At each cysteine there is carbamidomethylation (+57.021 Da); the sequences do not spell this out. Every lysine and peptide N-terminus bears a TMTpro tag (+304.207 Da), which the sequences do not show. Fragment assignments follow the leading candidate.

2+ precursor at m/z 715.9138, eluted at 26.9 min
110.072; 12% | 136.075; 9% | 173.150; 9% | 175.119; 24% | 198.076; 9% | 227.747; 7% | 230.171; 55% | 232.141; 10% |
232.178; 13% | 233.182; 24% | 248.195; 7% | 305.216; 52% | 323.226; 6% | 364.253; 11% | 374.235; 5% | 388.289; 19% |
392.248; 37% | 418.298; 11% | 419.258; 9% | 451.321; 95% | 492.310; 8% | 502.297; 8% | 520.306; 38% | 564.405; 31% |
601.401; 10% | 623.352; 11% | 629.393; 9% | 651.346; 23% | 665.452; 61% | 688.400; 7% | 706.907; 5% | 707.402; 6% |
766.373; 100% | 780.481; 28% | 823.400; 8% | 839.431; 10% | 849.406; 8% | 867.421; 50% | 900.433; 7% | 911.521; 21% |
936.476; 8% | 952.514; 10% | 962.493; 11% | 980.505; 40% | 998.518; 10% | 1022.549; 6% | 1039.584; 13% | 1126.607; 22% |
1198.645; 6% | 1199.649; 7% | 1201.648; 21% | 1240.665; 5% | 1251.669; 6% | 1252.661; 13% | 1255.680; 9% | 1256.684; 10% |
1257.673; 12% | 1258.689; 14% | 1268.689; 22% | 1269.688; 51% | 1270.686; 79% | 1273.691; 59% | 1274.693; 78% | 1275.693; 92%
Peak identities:
* 451.32 = y1
* 564.41 = y2
* 665.45 = y3
* 780.48 = y4
* 911.52 = y5
* 1039.58 = y6
* 392.25 = b1
* 520.31 = b2
* 651.35 = b3
* 766.37 = b4
* 867.42 = b5
* 980.51 = b6
* 1022.55 = y6-NH3
* 502.30 = b2-H2O
* 849.41 = b5-H2O
* 962.49 = b6-H2O
* 364.25 = a1
* 492.31 = a2
* 623.35 = a3
* 839.43 = a5
* 952.51 = a6
* 706.91 = precursor-H2O^2+
* 707.40 = precursor-NH3^2+
* 305.22 = cleaved tag
Candidate: SQMDTLK [secure, 99%]
PTMs: only the fixed ones; Formula: C49[13C]14H109N11[15N]4O19S; Calculated monoisotopic mass: 1429.8096 Da; Error: +2.4 ppm; Intensity explained: 46%; Organism: Homo sapiens; Neutral mass: 1429.813 Da

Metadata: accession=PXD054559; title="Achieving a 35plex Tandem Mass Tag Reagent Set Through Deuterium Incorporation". The origin of the sample is Homo sapiens. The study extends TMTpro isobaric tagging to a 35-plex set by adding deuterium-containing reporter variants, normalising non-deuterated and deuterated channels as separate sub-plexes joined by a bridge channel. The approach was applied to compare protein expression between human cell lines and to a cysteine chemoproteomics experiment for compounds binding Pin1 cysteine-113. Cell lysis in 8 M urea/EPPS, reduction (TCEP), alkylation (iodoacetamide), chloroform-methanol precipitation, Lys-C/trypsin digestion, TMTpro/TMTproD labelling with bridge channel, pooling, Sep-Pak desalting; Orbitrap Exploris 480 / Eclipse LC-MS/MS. Experimental condition: material: cells. Enzymatic digestion was performed using trypsin. The method of fragmentation was HCD.